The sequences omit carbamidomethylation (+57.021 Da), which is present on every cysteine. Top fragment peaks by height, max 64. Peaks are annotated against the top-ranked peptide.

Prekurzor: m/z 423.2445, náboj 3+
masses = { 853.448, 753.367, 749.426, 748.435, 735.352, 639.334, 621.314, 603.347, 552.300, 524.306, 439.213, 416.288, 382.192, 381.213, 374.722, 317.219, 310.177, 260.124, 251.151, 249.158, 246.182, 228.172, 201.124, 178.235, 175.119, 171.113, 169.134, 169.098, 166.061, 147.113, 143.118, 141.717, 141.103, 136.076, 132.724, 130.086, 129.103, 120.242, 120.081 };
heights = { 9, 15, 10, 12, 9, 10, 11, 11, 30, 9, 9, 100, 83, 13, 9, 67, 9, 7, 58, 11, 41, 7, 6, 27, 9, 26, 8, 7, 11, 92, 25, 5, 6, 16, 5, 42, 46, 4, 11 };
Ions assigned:
- y1, 147.11
- y2, 246.18
- y3, 317.22
- y4, 416.29
- b2, 251.15
- b3, 382.19
- b5, 552.30
- b6, 639.33
- b7, 753.37
- y1-H2O, 129.10
- y1-NH3, 130.09
- y2-H2O, 228.17
- b6-H2O, 621.31
- a5, 524.31
- int LG-CO, 143.12
- int LG, 171.11
- int HMLG, 439.21
Suggested sequence: IHMLGSNVVAVK (0.99)
Modified residues: none | Elemental formula: C56H98N16O15S | Theoretical neutral mass: 1266.7118 Da | Precursor error: -0.1 ppm | Matched intensity: 76% | Backbone bonds with an ion: 9 of 11 | Order not shown by the fragments: I1-H2, L4-G5

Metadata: The study's record names Spodoptera frugiperda and Trichoplusia ni. Digestion of the proteins employed trypsin. The peak lists were processed by MaxQuant, which moves fragments of known charge to their 1+ m/z.